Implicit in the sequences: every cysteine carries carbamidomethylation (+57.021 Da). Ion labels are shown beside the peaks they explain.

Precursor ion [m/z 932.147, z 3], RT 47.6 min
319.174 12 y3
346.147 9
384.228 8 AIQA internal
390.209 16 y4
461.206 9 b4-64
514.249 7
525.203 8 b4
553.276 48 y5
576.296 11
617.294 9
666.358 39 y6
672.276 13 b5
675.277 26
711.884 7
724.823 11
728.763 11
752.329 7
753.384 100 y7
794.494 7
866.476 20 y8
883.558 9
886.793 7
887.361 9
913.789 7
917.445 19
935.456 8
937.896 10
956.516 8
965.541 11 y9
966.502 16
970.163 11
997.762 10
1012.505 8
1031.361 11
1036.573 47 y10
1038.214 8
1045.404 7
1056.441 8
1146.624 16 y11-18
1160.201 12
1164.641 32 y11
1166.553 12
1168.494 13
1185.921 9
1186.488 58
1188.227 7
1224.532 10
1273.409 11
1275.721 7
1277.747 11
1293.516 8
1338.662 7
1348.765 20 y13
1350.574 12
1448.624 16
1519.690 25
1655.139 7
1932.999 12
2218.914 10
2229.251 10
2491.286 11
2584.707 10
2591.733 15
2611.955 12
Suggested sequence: M(+15.99)FETFNVPAMYVAIQAVLSLYASGR
Confidence: 85%
Next best: none
Matched intensity: 41%
Backbone bonds with an ion: 12 of 24
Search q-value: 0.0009

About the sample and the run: Biological source: Homo sapiens. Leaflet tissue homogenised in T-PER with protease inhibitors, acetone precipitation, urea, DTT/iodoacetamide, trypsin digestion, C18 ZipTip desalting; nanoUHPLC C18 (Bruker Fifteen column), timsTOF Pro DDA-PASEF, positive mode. Digestion protease: trypsin.